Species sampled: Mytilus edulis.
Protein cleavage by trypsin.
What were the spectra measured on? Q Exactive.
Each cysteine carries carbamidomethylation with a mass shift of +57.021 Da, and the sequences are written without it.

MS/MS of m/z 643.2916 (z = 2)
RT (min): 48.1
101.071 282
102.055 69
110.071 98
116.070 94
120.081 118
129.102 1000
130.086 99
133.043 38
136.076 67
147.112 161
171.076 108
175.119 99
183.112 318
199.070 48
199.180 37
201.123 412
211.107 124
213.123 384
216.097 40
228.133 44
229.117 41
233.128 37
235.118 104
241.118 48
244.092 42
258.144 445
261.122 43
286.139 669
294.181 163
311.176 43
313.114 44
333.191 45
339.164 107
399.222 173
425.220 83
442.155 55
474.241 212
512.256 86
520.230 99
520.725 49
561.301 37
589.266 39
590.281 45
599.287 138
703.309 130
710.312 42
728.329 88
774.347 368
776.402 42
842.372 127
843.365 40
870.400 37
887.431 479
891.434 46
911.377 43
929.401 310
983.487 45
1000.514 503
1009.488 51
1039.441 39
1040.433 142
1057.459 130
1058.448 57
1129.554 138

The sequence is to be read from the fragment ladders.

The 2+ precursor at m/z 643.2916 corresponds to a neutral mass of 1284.569 Da.

In the y series, reading runs from the C-terminus and begins at water plus a proton (19.018):
y1 147.112: +128.094 = K
y2 294.181: +147.069 = F
y3 425.220: +131.039 = M
y4 512.256: +87.036 = S
y5 599.287: +87.031 = S
y6 728.329: +129.042 = E
y7 842.372: +114.043 = N
y8 929.401: +87.029 = S
y9 1057.459: +128.058 = Q
What is left from the last y ion to MH+: 228.12 = a gap consistent with D + L/I, or E + V

Reading, N- to C-terminus: (228.12 Da)QSNESSMFK (unresolved stretches are given as masses).

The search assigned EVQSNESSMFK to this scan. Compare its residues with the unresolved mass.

228.12 Da is EV, whose residues add up to 228.111.
Its calculated mass is 1284.566 Da, and the precursor gives 1284.569.

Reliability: high
Ion assignments:
ion	m/z
Imm-Q	101.071
a1	102.055
Imm-F	120.081
y1-H2O	129.102
y1-NH3	130.086
y1	147.112
a2	201.123
b2-H2O	211.107
b2	229.117
y2	294.181
b3-H2O	339.164
y3	425.220
y4	512.256
y9-H2O^2+	520.230
y9-NH3^2+	520.725
y5	599.287
y6-H2O	710.312
y6	728.329
y7	842.372
y8	929.401
y9-H2O	1039.441
y9-NH3	1040.433
y9	1057.459